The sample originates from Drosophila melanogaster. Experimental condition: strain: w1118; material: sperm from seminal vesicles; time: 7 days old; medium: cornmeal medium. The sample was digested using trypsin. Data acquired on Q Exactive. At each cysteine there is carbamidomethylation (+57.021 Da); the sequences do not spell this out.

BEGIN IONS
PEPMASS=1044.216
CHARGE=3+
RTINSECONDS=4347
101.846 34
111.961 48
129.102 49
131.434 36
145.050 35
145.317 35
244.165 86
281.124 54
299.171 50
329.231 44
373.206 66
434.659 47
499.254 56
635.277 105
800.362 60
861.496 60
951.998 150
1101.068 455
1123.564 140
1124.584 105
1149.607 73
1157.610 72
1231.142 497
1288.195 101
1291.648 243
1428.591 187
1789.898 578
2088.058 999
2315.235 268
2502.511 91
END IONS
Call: GSNPSNLFIIGQLPSEGKPAPGNQGPSIEPK
Match confidence: 0.90
Modifications: none
Formula: C138H220N38O45
Calculated mass: 3129.6095 Da
Explained intensity: 71%
Cleavages seen: 10 of 30
Observed mass: 3129.626 Da
Residues the ladder does not order: G1-F8, G11-Q12, P14-K18, P19-A20, P21-G25, P26-I28, P30-K31
Peaks accounted for:
y2 244.165
y3 373.206
y11 1123.564
y13 1291.648
y18 1789.898
y19++ 951.998
y21 2088.058
y22++ 1101.068
y23++ 1157.610
b25++ 1231.142
y1-H2O 129.102
b8-NH3 800.362
int. IGQ 299.171